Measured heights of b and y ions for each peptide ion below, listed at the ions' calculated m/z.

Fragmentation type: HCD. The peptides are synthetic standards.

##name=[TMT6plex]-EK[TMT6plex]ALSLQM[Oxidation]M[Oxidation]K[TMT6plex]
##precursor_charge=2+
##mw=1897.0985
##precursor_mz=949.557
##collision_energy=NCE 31
(359.213 330) "b1"
(376.276 729) "y1"
(523.311 240) "y2"
(614.887 130) "b7²⁺"
(670.347 210) "y3"
(716.471 609) "b2"
(761.922 70) "b9²⁺"
(770.454 500) "y9²⁺"
(787.508 599) "b3"
(798.405 180) "y4"
(900.592 999) "b4"
(911.489 180) "y5"
(987.624 480) "b5"
(998.521 350) "y6"
(1100.708 579) "b6"
(1111.605 180) "y7"
(1182.642 290) "y8"
(1228.767 739) "b7"
(1375.802 180) "b8"
(1522.837 150) "b9"
(1539.900 120) "y9"
END

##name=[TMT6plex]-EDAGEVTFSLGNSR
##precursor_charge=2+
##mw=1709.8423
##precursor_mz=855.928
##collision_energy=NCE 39
(175.119 370) "y1"
(262.151 130) "y2"
(359.213 380) "b1"
(433.215 210) "y4"
(474.240 999) "b2"
(545.277 190) "b3"
(602.298 230) "b4"
(633.331 130) "y6"
(731.341 899) "b5"
(780.400 140) "y7"
(830.409 460) "b6"
(881.448 200) "y8"
(931.457 280) "b7"
(980.516 240) "y9"
(1078.525 130) "b8"
(1109.559 60) "y10"
(1165.557 160) "b9"
(1166.580 250) "y11"
(1237.617 649) "y12"
(1352.644 160) "y13"
END

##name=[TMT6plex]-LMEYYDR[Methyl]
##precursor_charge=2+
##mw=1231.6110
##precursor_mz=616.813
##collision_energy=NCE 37
(189.135 999) "y1"
(304.162 50) "y2"
(343.254 250) "b1"
(467.225 20) "y3"
(474.295 130) "b2"
(603.337 380) "b3"
(630.288 160) "y4"
(759.331 60) "y5"
(766.401 220) "b4"
(890.371 180) "y6"
(929.464 70) "b5"
(1044.491 250) "b6"
END

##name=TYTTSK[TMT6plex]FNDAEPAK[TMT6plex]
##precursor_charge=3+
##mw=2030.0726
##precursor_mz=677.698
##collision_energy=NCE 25
(265.118 100) "b2"
(272.686 360) "y3²⁺"
(366.166 30) "b3"
(376.276 120) "y1"
(447.313 70) "y2"
(544.366 999) "y3"
(644.325 70) "b9²⁺"
(673.408 140) "y4"
(679.843 40) "b10²⁺"
(744.364 90) "b11²⁺"
(744.445 70) "y5"
(782.940 90) "y10²⁺"
(833.464 120) "y11²⁺"
(859.472 70) "y6"
(883.988 130) "y12²⁺"
(911.504 50) "b6"
(973.515 40) "y7"
(1487.722 50) "b11"
END

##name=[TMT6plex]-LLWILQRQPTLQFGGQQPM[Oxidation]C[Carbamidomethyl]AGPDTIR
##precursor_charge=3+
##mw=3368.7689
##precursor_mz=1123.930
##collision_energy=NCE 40
(175.119 500) "y1"
(288.203 140) "y2"
(301.169 20) "y5²⁺"
(343.254 999) "b1"
(389.251 909) "y3"
(456.338 819) "b2"
(504.278 20) "y4"
(576.876 170) "b7²⁺"
(601.330 110) "y5"
(640.906 60) "b8²⁺"
(642.418 619) "b3"
(658.352 300) "y6"
(689.432 20) "b9²⁺"
(729.389 330) "y7"
(739.956 130) "b10²⁺"
(755.502 539) "b4"
(796.498 100) "b11²⁺"
(860.527 220) "b12²⁺"
(868.586 330) "b5"
(889.420 220) "y8"
(934.061 110) "b13²⁺"
(946.443 20) "y17²⁺"
(962.572 60) "b14²⁺"
(991.083 90) "b15²⁺"
(996.644 180) "b6"
(1055.112 180) "b16²⁺"
(1119.141 110) "b17²⁺"
(1133.508 70) "y10"
(1152.745 130) "b7"
(1280.804 70) "b8"
(1591.989 30) "b11"
(1720.047 20) "b12"
END

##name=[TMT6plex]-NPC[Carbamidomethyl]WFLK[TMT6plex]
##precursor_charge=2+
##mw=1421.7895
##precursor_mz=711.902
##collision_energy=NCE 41
(344.213 999) "b1"
(376.276 569) "y1"
(441.266 60) "b2"
(489.360 350) "y2"
(601.297 170) "b3"
(636.428 260) "y3"
(787.376 100) "b4"
(822.508 130) "y4"
(934.444 70) "b5"
(982.538 50) "y5"
(1047.528 20) "b6"
(1079.591 170) "y6"
END